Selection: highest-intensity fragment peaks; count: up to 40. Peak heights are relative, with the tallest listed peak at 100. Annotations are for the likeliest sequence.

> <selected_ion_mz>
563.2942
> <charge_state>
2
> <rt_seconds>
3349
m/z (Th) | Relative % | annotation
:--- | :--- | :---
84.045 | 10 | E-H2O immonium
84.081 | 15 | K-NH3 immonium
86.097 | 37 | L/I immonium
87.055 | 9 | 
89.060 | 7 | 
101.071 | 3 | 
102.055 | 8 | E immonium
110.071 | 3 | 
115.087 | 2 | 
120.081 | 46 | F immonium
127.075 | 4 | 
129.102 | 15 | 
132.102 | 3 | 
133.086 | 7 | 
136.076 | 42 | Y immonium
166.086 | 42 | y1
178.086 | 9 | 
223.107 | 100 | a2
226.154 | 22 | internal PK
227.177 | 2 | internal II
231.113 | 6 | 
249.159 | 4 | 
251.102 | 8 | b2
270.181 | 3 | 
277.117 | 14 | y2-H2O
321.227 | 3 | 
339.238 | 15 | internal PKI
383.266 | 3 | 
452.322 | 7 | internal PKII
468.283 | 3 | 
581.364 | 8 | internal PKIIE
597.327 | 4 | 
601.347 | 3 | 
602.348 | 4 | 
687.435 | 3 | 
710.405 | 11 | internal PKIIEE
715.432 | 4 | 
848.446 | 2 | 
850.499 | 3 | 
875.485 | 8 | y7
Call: SYPKIIEEF (confidence 0.55)

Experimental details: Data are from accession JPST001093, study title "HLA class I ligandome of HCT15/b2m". Biological source: Homo sapiens. Proteolytic digestion was not part of the sample preparation. The instrument used was Q Exactive.